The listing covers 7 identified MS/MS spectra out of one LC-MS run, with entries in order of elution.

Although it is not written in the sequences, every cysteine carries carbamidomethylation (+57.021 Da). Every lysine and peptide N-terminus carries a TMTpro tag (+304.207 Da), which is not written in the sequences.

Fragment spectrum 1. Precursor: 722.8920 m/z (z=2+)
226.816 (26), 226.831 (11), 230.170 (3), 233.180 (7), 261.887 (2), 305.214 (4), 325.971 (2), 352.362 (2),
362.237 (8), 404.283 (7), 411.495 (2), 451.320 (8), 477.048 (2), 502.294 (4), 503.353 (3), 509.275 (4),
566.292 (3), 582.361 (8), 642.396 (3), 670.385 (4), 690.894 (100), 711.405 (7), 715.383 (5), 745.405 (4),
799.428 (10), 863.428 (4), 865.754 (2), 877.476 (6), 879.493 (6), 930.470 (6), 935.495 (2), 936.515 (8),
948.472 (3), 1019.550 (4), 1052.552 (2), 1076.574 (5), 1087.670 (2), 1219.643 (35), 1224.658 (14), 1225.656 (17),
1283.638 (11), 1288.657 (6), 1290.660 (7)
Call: GM(ox)GPAEMK
Confidence: highly likely
Precursor error: -1.1 ppm
Bonds covered: 6 of 7
Precursor neutral mass: 1443.769 Da
Peaks accounted for: 305.214 -> cleaved tag | 362.237 -> b1 | 451.320 -> y1 | 502.294 -> b3-CH4SO | 509.275 -> b2 | 566.292 -> b3 | 582.361 -> y2 | 670.385 -> b5-CH4SO | 690.894 -> parent-CH4SO 2+ | 711.405 -> y3 | 799.428 -> b6-CH4SO | 863.428 -> b6 | 879.493 -> y5 | 930.470 -> b7-CH4SO | 936.515 -> y6 | 1019.550 -> y7-CH4SO

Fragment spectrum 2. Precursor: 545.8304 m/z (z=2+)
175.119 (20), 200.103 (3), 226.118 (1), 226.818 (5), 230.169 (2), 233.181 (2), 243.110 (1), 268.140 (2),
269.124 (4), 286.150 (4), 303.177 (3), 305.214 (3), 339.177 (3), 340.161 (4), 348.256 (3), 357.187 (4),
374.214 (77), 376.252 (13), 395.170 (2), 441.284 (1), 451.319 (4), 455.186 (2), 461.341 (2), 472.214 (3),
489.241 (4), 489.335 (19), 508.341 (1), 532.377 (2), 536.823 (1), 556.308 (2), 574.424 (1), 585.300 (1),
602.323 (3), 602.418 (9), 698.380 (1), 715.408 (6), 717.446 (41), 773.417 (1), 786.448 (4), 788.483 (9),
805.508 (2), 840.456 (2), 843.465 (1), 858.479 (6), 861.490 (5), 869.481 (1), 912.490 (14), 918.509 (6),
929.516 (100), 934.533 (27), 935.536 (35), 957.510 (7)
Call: ALLDAQR
Confidence: almost certain
Precursor error: -0.4 ppm
Bonds covered: 6 of 6
Precursor neutral mass: 1089.646 Da
Peaks accounted for: 175.119 -> y1 | 200.103 -> internal AQ | 286.150 -> y2-NH3 | 303.177 -> y2 | 305.214 -> cleaved tag | 348.256 -> a1 | 357.187 -> y3-NH3 | 374.214 -> y3 | 376.252 -> b1 | 461.341 -> a2 | 472.214 -> y4-NH3 | 489.241 -> y4 | 489.335 -> b2 | 536.823 -> parent-H2O 2+ | 574.424 -> a3 | 585.300 -> y5-NH3 | 602.323 -> y5 | 602.418 -> b3 | 698.380 -> y6-NH3 | 715.408 -> y6 | 717.446 -> b4 | 788.483 -> b5

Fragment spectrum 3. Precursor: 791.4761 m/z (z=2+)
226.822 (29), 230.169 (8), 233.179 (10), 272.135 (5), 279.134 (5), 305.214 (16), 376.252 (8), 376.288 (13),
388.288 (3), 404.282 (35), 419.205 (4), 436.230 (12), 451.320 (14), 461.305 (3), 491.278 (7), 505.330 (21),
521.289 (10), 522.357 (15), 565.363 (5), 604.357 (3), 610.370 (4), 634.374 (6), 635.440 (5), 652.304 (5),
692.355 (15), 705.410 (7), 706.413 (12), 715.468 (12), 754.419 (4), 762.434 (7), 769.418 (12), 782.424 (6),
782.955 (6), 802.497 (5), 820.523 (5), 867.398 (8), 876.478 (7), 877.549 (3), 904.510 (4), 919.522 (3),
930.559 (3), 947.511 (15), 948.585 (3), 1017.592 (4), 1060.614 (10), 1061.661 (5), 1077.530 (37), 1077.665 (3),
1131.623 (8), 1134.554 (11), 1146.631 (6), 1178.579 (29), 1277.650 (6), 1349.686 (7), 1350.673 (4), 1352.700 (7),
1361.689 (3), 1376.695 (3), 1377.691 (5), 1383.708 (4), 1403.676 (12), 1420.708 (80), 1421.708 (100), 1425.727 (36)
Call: SELQNAIAK
Confidence: almost certain
Precursor error: -0.4 ppm
Bonds covered: 7 of 8
Precursor neutral mass: 1580.938 Da
Peaks accounted for: 305.214 -> cleaved tag | 451.320 -> y1 | 505.330 -> y2-NH3 | 521.289 -> b2 | 522.357 -> y2 | 634.374 -> b3 | 635.440 -> y3 | 762.434 -> b4 | 782.955 -> parent-NH3 2+ | 820.523 -> y5 | 876.478 -> b5 | 919.522 -> a6 | 947.511 -> b6 | 948.585 -> y6 | 1061.661 -> y7 | 1131.623 -> b8

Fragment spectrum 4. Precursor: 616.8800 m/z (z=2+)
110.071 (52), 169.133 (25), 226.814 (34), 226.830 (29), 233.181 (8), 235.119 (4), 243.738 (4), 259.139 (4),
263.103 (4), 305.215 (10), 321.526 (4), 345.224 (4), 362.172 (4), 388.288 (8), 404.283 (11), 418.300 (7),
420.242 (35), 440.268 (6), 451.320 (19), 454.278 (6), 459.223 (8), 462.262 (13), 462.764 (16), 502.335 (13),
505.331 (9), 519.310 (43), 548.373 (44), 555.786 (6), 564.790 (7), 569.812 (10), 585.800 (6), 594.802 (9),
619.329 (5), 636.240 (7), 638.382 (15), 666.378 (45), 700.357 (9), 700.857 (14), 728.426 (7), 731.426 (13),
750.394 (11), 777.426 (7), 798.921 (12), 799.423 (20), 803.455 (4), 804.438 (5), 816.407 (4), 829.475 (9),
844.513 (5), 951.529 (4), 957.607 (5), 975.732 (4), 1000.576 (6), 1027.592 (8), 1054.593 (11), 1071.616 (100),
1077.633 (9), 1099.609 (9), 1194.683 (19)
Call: VTPELITR
Confidence: highly likely
Precursor error: -0.5 ppm
Bonds covered: 5 of 7
Precursor neutral mass: 1231.745 Da
Peaks accounted for: 259.139 -> y2-NH3 | 305.215 -> cleaved tag | 404.283 -> b1 | 502.335 -> y4 | 505.331 -> b2 | 728.426 -> y6 | 731.426 -> b4 | 829.475 -> y7 | 844.513 -> b5 | 957.607 -> b6

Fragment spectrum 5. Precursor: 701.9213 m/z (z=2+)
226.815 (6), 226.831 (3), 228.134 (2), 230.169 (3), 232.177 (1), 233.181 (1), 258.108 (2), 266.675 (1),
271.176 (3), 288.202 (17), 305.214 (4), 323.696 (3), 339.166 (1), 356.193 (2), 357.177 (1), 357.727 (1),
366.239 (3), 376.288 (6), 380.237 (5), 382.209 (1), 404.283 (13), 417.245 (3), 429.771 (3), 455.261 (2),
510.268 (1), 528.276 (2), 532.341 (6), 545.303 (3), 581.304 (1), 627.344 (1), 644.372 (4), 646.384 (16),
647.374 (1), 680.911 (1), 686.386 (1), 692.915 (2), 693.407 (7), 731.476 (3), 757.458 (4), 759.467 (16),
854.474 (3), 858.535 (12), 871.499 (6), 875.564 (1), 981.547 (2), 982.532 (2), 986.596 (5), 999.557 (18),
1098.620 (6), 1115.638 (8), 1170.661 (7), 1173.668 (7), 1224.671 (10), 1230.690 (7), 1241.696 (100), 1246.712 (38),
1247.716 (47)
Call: VQNIVQELR
Confidence: almost certain
Precursor error: +1.1 ppm
Bonds covered: 7 of 8
Precursor neutral mass: 1401.828 Da
Peaks accounted for: 271.176 -> y2-NH3 | 288.202 -> y2 | 305.214 -> cleaved tag | 339.166 -> internal VQE-H2O | 356.193 -> internal QNI | 357.177 -> internal VQE | 376.288 -> a1 | 404.283 -> b1 | 417.245 -> y3 | 455.261 -> internal QNIV | 528.276 -> y4-NH3 | 532.341 -> b2 | 545.303 -> y4 | 627.344 -> y5-NH3 | 644.372 -> y5 | 646.384 -> b3 | 692.915 -> parent-H2O 2+ | 693.407 -> parent-NH3 2+ | 731.476 -> a4 | 757.458 -> y6 | 759.467 -> b4 | 854.474 -> y7-NH3 | 858.535 -> b5 | 871.499 -> y7 | 981.547 -> y8-H2O | 982.532 -> y8-NH3 | 986.596 -> b6 | 999.557 -> y8 | 1098.620 -> b7-NH3 | 1115.638 -> b7

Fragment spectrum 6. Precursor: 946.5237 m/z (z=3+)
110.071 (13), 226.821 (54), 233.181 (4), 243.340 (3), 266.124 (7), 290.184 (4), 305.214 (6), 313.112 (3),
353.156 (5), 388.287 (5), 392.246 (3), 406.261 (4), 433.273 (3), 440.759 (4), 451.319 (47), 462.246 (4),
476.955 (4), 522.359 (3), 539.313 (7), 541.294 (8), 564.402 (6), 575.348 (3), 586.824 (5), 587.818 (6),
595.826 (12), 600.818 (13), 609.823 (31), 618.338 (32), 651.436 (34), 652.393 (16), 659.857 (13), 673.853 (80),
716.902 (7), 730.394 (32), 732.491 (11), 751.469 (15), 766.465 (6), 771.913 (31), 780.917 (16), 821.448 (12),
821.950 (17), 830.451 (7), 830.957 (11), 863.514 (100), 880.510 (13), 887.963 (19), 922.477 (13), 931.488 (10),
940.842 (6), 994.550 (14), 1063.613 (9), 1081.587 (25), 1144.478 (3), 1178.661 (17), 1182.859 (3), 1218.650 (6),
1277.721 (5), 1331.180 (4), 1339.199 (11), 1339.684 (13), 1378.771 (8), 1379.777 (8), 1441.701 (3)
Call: SFIVENSHQITVDSLPDSIK
Confidence: almost certain
Precursor error: +0.9 ppm
Bonds covered: 19 of 19
Precursor neutral mass: 2836.549 Da
Peaks accounted for: 110.071 -> immonium H | 266.124 -> internal HQ | 305.214 -> cleaved tag | 353.156 -> internal SHQ | 392.246 -> b1 | 451.319 -> y1 | 539.313 -> b2 | 564.402 -> y2 | 600.818 -> b8-H2O 2+ | 609.823 -> b8 2+ | 651.436 -> y3 | 652.393 -> b3 | 673.853 -> b9 2+ | 730.394 -> b10 2+ | 751.469 -> b4 | 766.465 -> y4 | 771.913 -> b11-H2O 2+ | 780.917 -> b11 2+ | 821.448 -> b12-H2O 2+ | 821.950 -> b12-NH3 2+ | 830.451 -> b12 2+ | 830.957 -> b12 2+ 13C | 863.514 -> y5 | 880.510 -> b5 | 887.963 -> b13 2+ | 922.477 -> b14-H2O 2+ | 931.488 -> b14 2+ | 940.842 -> parent-NH3 3+ | 994.550 -> b6 | 1081.587 -> b7 | 1178.661 -> y8 | 1218.650 -> b8 | 1277.721 -> y9 | 1378.771 -> y10 | 1379.777 -> y10 13C

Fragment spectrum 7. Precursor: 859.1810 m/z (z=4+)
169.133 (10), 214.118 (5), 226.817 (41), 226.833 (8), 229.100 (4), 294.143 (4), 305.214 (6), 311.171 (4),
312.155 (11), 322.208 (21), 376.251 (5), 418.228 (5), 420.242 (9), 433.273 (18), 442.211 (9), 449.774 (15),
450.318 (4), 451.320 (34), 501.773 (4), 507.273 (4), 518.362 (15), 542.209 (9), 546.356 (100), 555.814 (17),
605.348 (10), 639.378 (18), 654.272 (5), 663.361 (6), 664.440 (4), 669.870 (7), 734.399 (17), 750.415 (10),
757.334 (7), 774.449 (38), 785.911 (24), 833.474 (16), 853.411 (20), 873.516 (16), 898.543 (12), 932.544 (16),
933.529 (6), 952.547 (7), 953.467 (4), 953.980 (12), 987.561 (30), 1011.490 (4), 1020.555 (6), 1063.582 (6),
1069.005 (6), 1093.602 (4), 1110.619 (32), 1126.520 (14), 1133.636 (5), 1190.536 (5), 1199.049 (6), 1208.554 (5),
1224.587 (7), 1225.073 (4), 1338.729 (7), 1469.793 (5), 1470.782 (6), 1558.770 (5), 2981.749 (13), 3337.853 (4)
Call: AGIPMVNPVDDDGMFTMEVPDYAGKR
Confidence: almost certain
Precursor error: -1.9 ppm
Bonds covered: 12 of 25
Precursor neutral mass: 3432.695 Da
Peaks accounted for: 214.118 -> internal VN | 229.100 -> internal PM | 305.214 -> cleaved tag | 311.171 -> internal VNP | 312.155 -> internal PVD | 376.251 -> b1 | 433.273 -> b2 | 442.211 -> internal PMVN | 449.774 -> y5 2+ | 518.362 -> a3 | 542.209 -> internal PVDDD | 546.356 -> b3 | 555.814 -> y7 2+ | 605.348 -> y8 2+ | 664.440 -> y3 | 669.870 -> y9 2+ | 774.449 -> b5 | 785.911 -> y11 2+ | 873.516 -> b6 | 898.543 -> y5 | 987.561 -> b7 | 1093.602 -> y7-NH3 | 1110.619 -> y7 | 1338.729 -> y9

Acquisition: The sample was obtained from Bdellovibrio bacteriovorus HD100. Cleaved with trypsin. The data come from Orbitrap Fusion Lumos.